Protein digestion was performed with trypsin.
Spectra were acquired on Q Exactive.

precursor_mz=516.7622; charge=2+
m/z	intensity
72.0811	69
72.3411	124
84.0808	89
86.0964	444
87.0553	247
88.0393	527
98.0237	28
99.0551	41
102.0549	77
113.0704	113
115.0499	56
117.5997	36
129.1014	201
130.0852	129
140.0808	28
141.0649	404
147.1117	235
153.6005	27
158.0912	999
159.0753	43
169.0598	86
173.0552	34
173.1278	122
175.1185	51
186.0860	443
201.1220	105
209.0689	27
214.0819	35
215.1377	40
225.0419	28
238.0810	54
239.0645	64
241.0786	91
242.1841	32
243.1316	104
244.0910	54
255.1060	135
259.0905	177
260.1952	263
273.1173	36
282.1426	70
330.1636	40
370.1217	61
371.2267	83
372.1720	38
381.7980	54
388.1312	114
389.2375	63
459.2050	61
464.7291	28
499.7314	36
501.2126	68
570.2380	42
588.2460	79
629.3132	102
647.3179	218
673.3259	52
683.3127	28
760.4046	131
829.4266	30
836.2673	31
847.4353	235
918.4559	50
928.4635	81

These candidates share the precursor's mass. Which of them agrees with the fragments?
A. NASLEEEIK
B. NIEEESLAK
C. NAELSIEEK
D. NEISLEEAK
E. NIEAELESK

A = NASLEEEIK. Matched b and y ions by option: 8 for A, 1 for B, 3 for C, 2 for D and 1 for E.

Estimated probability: 0.99
Explained peaks:
84.0808	K-NH3 immonium
86.0964	L/I immonium
87.0553	a1
102.0549	E immonium
129.1014	y1-H2O
130.0852	y1-NH3
141.0649	int. AS-H2O
147.1117	y1
158.0912	a2
159.0753	int. AS
169.0598	b2-NH3
173.1278	int. SL-CO
186.0860	b2
201.1220	int. SL
215.1377	int. LE-CO
241.0786	int. EE-H2O
242.1841	y2-H2O
243.1316	int. LE
255.1060	b3-H2O
259.0905	int. EE
260.1952	y2
273.1173	b3
330.1636	int. SLE
370.1217	int. EEE-H2O
371.2267	y3-H2O
372.1720	int. LEE
388.1312	int. EEE
389.2375	y3
459.2050	int. SLEE
501.2126	int. LEEE
629.3132	y5-H2O
647.3179	y5
760.4046	y6
829.4266	y7-H2O
847.4353	y7